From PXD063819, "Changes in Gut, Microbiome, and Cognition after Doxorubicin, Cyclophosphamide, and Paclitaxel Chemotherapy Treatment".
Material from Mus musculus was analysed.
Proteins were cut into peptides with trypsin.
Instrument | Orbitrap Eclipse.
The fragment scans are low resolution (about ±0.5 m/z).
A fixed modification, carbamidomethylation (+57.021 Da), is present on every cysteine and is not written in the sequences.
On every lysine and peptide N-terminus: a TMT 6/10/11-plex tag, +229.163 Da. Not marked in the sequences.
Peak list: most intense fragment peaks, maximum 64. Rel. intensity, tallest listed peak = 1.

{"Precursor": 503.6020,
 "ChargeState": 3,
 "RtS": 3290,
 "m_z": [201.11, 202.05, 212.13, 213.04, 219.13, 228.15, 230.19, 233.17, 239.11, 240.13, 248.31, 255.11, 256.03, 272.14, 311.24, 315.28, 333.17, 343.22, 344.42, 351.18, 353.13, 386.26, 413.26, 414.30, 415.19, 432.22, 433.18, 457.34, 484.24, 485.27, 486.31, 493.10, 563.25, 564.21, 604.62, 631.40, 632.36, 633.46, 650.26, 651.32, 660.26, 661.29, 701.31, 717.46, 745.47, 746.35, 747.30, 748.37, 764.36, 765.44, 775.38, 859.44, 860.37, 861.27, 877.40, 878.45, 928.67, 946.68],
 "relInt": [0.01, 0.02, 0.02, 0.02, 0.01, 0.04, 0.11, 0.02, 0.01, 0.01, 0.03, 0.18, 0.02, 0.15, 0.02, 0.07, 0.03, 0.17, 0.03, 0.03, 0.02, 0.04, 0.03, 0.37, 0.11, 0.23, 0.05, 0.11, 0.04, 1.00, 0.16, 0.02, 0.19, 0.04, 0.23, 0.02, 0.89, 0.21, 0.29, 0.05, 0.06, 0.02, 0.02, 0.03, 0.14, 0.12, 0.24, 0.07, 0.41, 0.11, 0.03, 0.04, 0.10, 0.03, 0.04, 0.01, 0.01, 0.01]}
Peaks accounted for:
255.11: y2-NH3
272.14: y2
315.28: a1
343.22: b1
386.26: a2
414.30: b2
432.22: y3
433.18: y3 isotope
457.34: a3
485.27: b3
486.31: b3 isotope
563.25: y4
564.21: y4 isotope
632.36: b4
633.46: b4 isotope
650.26: y5
651.32: y5 isotope
745.47: b5
747.30: y6-NH3
748.37: y6-NH3 isotope
764.36: y6
765.44: y6 isotope
860.37: y7-NH3
861.27: y7-NH3 isotope
877.40: y7
878.45: y7 isotope
Peptide matches: {"LAAFLNSMCPR": "99%"}
Chemical formula: C63[13C]4H110N17[15N]O17S2
Theoretical neutral mass: 1507.7842 Da
Precursor error: -0.0 ppm
Intensity explained: 81%
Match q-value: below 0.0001
Protein: Fatty-acid amide hydrolase 1 (Faah, O08914)
Residues whose order the peaks leave open: P10-R11